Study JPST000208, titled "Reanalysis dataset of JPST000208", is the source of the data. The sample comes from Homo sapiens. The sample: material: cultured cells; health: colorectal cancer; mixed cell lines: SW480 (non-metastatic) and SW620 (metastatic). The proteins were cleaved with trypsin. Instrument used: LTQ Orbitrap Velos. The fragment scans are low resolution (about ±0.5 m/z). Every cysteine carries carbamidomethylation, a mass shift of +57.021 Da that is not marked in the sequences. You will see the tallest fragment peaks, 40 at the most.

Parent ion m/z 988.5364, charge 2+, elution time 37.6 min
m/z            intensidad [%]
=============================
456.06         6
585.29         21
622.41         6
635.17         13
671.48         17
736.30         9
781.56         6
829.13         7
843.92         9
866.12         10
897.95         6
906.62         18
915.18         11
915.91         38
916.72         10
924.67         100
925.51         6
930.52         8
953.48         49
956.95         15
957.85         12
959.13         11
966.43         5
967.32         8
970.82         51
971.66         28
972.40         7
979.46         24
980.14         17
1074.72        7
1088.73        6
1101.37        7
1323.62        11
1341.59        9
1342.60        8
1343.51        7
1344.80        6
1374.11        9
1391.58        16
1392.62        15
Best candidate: RANKDATAERIDEFIVK, probability 90%
Formula: C85H142N26O28; Calculated monoisotopic mass: 1975.0487 Da; Share of listed intensity explained: 29%; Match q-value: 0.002; Source protein: Zinc finger protein ZPR1 (ZPR1, O75312); Taxon: Homo sapiens
Matched peaks: b16(2+) (915.91); precursor-H2O(2+) (979.46); b5 (585.29); b12(2+) (671.48); y12 (1391.58); y12+i (1392.62); y5 (635.17); b12-H2O (1323.62); b15(2+) or y15-H2O(2+) (866.12); b12 (1341.59); b12+i (1342.60)